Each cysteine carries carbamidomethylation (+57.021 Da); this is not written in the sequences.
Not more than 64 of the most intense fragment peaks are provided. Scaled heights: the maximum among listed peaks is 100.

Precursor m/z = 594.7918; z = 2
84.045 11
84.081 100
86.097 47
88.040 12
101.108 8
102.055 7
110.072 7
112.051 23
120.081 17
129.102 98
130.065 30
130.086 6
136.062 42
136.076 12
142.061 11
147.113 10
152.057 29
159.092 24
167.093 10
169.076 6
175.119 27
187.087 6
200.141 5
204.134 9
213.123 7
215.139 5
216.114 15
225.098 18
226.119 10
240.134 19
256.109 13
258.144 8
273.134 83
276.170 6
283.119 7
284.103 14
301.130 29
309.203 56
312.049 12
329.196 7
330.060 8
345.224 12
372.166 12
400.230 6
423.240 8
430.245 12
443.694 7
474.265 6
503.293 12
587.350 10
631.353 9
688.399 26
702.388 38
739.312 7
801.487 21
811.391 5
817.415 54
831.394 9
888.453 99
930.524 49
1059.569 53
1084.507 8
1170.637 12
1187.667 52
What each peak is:
- y1 +R, 175.119
- y4 +SQL, 503.293
- y5 +Q, 631.353
- y6 +A, 702.388
- y7 +D, 817.415
- y8 +A, 888.453
- b2 +NW, 301.130
- b3 +A, 372.166
- b2-H2O, 283.119
- b2-NH3, 284.103
- a2, 273.134
- Imm-Q-NH3, 84.045
- Imm-L/I, 86.097
- Imm-D, 88.040
- Imm-W, 159.092
First choice: NWADAQSQLR
Confidence in the match: high, 99%
Other contenders: none
Modifications: none
Theoretical neutral mass: 1187.5683 Da
Precursor mass error: +0.6 ppm
Matched intensity: 34%
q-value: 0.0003
Order taken from the database: N1-W2, S7-L9

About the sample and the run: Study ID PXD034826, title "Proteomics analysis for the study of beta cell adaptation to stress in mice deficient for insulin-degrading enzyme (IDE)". The origin of the sample is Mus musculus. Islets (~100 per mouse) lysed in RIPA, ethanol-precipitated, reduced/alkylated (TCEP/CAA), trypsin digested; nanoLC on 50 cm C18 column, 180 min gradient, Q Exactive Plus, top-10 data-dependent HCD, triplicate injections. Experimental condition: strain: NOD; material: pancreatic islets. The protein sample was treated with trypsin for digestion. Charge deconvolution was applied to those fragments whose charge was readable.